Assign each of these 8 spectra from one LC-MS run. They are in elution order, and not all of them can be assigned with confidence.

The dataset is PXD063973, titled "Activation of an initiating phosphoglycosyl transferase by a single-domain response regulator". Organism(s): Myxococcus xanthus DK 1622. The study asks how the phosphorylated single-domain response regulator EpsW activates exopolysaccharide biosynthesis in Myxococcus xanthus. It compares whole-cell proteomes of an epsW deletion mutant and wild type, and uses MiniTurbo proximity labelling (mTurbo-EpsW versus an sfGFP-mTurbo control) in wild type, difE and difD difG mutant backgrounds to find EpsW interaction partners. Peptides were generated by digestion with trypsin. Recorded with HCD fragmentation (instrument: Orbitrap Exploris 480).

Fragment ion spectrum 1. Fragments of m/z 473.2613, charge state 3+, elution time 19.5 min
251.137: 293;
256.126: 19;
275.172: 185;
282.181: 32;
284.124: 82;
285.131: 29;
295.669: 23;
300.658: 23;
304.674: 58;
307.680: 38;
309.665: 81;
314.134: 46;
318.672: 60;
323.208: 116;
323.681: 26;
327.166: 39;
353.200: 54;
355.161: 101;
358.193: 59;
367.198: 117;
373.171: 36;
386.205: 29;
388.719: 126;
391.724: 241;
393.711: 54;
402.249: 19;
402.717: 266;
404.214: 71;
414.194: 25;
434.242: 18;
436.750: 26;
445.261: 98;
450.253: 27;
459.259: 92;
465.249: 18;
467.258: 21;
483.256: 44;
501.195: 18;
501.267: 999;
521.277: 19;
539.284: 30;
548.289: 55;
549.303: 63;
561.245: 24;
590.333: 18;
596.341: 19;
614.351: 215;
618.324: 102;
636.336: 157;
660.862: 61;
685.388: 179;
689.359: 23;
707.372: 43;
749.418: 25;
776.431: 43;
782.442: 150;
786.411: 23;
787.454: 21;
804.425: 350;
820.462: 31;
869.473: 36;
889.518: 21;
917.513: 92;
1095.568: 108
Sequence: PPKPESPALPEGAK
How sure: 99%
Other candidates: none found
Molecular formula: C64H104N16O20
Calculated monoisotopic mass: 1416.7613 Da
Order not fixed by the main ion series: P2-K3, P4-E5, G12-K14
Peak identities:
- y5^2, 251.137
- y3, 275.172
- internal-PAL, 282.181
- internal-PEG, 284.124
- y6^2, 307.680
- b6-18^2, 309.665
- internal-PES, 314.134
- b6^2, 318.672
- b3, 323.208
- internal-PEGA, 355.161
- b7-18^2, 358.193
- b7^2, 367.198
- y4-18, 386.205
- y8^2, 391.724
- b8-18^2, 393.711
- b4-18, 402.249
- b8^2, 402.717
- y4, 404.214
- b9-18^2, 450.253
- b9^2, 459.259
- p-18^3, 467.258
- y5-18, 483.256
- y5, 501.267
- y11-18^2, 539.284
- y11^2, 548.289
- b5, 549.303
- y6-18, 596.341
- y6, 614.351
- b6-18, 618.324
- b6, 636.336
- y13^2, 660.862
- y7, 685.388
- a8, 776.431
- y8, 782.442
- b8-18, 786.411
- b8, 804.425
- y9, 869.473
- a9, 889.518
- b9, 917.513
- y11, 1095.568

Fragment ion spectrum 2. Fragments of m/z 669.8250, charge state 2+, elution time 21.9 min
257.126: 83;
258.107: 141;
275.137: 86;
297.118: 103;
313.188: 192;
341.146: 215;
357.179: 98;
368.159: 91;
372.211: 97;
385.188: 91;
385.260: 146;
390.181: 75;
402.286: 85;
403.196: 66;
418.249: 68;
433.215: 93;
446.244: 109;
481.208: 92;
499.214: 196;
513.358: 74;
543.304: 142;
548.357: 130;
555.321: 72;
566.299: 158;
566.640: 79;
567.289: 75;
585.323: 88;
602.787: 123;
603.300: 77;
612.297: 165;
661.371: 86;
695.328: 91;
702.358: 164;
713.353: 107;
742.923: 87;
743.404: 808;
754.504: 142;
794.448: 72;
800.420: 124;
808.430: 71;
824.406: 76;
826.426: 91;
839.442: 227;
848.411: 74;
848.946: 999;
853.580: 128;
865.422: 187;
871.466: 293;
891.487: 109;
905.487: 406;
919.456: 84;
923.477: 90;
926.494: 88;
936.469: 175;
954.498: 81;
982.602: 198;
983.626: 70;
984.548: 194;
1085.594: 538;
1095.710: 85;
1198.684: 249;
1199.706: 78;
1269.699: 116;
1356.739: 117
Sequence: LAGGFQQYAQGQA
How sure: 90%
Other candidates: none found
Molecular formula: C59H87N17O19
Calculated monoisotopic mass: 1337.6364 Da
Order not fixed by the main ion series: L1-F5, G11-A13
Peak identities:
- y3-18, 257.126
- y3-17, 258.107
- y3, 275.137
- y4-18, 385.188
- y4, 403.196
- a5, 418.249
- b5, 446.244
- b7, 702.358
- b8-17, 848.411
- b8, 865.422
- b9-17, 919.456
- b9, 936.469

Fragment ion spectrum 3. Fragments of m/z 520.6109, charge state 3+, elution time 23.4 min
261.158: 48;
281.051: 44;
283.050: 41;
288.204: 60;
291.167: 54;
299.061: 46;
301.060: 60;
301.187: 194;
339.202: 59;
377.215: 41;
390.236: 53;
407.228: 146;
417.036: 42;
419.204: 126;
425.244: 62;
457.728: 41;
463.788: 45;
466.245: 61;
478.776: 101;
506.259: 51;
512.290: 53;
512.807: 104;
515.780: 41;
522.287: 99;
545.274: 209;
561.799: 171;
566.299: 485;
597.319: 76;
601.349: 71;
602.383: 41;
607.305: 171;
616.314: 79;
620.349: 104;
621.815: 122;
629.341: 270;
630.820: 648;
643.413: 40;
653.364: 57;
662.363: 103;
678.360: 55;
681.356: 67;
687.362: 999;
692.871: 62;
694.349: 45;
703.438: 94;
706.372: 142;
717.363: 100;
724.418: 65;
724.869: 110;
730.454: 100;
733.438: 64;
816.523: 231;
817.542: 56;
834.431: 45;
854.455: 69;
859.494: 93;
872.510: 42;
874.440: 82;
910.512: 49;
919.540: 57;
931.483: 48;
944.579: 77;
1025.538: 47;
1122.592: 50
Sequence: DRFPLPQVTETTR
How sure: 90%
Other candidates: none found
Molecular formula: C68H110N20O22
Calculated monoisotopic mass: 1558.8104 Da
Order not fixed by the main ion series: D1-F3, P4-L5, T11-R13
Peak identities:
- y3, 377.215
- b3, 419.204
- y8-17^2, 457.728
- y8^2, 466.245
- y4, 506.259
- a5, 601.349
- y5, 607.305
- b5, 629.341
- y6, 706.372
- y7, 834.431
- b7, 854.455
- y8, 931.483

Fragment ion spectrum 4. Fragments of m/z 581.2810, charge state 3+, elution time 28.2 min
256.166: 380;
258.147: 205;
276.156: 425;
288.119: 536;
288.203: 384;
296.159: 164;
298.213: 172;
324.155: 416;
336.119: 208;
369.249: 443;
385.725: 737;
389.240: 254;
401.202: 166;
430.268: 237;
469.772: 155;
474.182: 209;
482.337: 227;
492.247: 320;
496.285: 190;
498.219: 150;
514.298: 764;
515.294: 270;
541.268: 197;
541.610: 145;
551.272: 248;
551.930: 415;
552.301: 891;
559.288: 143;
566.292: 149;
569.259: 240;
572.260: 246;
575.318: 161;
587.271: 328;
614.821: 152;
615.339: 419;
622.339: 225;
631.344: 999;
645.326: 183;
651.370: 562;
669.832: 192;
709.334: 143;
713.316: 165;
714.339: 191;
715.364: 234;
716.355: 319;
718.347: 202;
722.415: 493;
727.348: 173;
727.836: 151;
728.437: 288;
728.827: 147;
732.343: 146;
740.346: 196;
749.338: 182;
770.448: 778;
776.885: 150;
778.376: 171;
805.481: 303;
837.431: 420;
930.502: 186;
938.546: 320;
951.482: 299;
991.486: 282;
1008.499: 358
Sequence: SEALN[+0.9840]AFGNDAVYIEK
How sure: 95%
Other candidates: none found
Molecular formula: C77H116N18O28
Calculated monoisotopic mass: 1740.8206 Da
Order not fixed by the main ion series: S1-A3, N5-A6, E15-K16
Peak identities:
- y2-18, 258.147
- y2, 276.156
- b3, 288.119
- y3, 389.240
- b4, 401.202
- b5-18, 498.219
- y4, 552.301
- b6-18, 569.259
- b6, 587.271
- y5, 651.370
- y6, 722.415
- y7, 837.431
- y8, 951.482
- y9, 1008.499

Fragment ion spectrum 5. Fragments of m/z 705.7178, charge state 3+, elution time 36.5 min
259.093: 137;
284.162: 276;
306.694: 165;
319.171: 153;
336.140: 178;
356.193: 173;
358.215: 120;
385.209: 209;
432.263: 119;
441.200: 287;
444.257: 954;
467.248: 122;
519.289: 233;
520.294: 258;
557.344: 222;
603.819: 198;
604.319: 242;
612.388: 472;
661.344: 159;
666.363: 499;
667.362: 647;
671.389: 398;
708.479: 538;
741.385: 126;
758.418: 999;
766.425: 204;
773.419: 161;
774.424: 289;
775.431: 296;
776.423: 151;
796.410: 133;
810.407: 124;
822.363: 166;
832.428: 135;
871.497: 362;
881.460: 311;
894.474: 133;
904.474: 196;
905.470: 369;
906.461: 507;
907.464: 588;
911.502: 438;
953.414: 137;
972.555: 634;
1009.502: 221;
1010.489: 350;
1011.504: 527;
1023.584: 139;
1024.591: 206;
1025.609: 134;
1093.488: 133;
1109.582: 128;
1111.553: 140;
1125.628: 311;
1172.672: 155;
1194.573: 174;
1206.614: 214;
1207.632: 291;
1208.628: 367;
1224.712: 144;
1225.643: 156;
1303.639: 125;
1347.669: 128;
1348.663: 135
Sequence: ELLEESLQSLTLSNLPATR picked at isotope +1
How sure: 90%
Other candidates: none found
Molecular formula: C91H156N24O33
Calculated monoisotopic mass: 2113.1267 Da
Order not fixed by the main ion series: E1-Q8, S9-L10, P16-R19
Peak identities:
- y4, 444.257
- b4-18, 467.248
- y5, 557.344
- y6, 671.389
- y7-17, 741.385
- y7, 758.418
- b7-18, 796.410
- y8, 871.497
- y9, 972.555
- b9-18, 1011.504
- y11, 1172.672
- b11-18, 1225.643

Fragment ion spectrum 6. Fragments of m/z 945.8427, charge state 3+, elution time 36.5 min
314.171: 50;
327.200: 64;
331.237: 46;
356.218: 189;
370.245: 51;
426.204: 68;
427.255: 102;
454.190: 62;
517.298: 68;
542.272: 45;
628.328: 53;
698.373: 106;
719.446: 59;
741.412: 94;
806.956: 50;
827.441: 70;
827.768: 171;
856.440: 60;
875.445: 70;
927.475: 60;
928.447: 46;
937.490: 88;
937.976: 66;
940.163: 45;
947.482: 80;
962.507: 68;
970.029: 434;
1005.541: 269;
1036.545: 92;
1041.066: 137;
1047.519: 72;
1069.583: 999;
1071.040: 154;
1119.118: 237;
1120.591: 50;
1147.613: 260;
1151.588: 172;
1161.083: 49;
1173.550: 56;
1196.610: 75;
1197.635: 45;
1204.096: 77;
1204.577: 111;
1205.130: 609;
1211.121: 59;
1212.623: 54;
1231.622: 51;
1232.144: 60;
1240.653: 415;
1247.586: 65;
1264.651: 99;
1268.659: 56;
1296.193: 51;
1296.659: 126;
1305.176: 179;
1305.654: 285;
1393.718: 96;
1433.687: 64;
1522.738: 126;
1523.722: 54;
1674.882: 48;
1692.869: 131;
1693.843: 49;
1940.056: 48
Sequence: LLEAN[+0.9840]GVGAAPTELLNLGRDEAIEQLK
How sure: 90%
Other candidates: none found
Molecular formula: C123H207N33O43
Calculated monoisotopic mass: 2834.5026 Da
Order not fixed by the main ion series: P11-I23, E24-K27
Peak identities:
- internal-LEA, 314.171
- b3, 356.218
- y3-18, 370.245
- b4, 427.255
- y4, 517.298
- b7, 698.373
- y24^3, 827.441
- y24^3 iso1, 827.768
- y8-18, 927.475
- p-17^3, 940.163
- y17^2, 970.029
- y18^2, 1005.541
- y19^2, 1041.066
- y20^2, 1069.583
- y21^2, 1119.118
- y22^2, 1147.613
- b23-17^2, 1151.588
- y23-17^2, 1196.610
- y23^2, 1205.130
- y24-17^2, 1232.144
- y24^2, 1240.653
- y25-17^2, 1296.659
- y25^2, 1305.176

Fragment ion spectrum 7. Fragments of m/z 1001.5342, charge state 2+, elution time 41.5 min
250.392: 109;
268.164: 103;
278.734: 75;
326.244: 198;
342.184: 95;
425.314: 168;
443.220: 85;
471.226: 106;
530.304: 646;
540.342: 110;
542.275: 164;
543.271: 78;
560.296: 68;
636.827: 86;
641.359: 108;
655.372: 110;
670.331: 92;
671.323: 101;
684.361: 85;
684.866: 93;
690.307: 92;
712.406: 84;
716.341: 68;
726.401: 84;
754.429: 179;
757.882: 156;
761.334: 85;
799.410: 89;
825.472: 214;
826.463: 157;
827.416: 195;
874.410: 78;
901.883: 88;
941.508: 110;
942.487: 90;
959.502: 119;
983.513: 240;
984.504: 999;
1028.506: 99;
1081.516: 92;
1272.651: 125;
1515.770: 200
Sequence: VLIVDDVASSGDTLELATAL
How sure: 90%
Other candidates: none found
Molecular formula: C87H148N20O33
Calculated monoisotopic mass: 2001.0518 Da
Order not fixed by the main ion series: V1-I3, S9-T13, L14-L20
Peak identities:
- b3, 326.244
- b4, 425.314
- b5, 540.342
- b6, 655.372
- b7, 754.429
- b8, 825.472
- b13, 1272.651

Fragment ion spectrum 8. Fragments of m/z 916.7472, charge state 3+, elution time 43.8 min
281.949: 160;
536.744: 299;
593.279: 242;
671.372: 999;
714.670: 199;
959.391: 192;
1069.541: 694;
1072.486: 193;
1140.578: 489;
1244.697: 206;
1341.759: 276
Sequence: QQMNEEAQLLC[+57.0215]MMAGANSLFFGEK picked at isotope +1
How sure: 60%
Other candidates: none found
Peak identities:
- b8, 959.391
- y10, 1069.541
- b9, 1072.486
- y11, 1140.578